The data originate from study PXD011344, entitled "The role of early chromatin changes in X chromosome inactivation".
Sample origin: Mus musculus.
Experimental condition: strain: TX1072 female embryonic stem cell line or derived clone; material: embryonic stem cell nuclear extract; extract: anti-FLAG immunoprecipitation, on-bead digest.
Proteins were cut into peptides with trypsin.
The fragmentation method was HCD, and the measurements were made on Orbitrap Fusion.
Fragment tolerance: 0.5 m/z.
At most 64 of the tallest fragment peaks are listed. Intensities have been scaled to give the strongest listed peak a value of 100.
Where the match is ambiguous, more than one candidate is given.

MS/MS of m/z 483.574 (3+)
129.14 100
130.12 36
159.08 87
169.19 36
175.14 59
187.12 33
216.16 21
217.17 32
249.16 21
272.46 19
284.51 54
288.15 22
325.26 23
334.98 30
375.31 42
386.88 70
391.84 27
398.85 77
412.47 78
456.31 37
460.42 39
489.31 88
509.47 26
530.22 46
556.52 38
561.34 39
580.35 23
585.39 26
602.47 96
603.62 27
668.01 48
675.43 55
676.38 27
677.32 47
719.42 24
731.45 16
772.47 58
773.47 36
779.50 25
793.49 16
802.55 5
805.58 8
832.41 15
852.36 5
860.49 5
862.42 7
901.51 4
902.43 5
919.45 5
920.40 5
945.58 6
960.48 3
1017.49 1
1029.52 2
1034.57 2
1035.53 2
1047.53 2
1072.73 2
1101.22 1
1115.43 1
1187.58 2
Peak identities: 175.14 y1 | 489.31 y3 | 675.43 y4 | 772.47 y5 | 386.88 y5^2+ | 919.45 y6 | 460.42 y6^2+ | 1034.57 y7 | 668.01 y10^2+ | 530.22 b6 | 677.32 b7 | 960.48 b9 | 901.51 y6-H2O | 902.43 y6-NH3 | 159.08 W immonium | 676.38 y4 M+1 | 773.47 y5 M+1
Peptide call: GGKGDDFPWWKR (secure, 99%)
Mods: none | Chemical formula: C68H93N19O17 | Calculated monoisotopic mass: 1447.6997 Da | Neutral mass: 1447.700 Da | Stretches of unproven order: K3-D5, W10-K11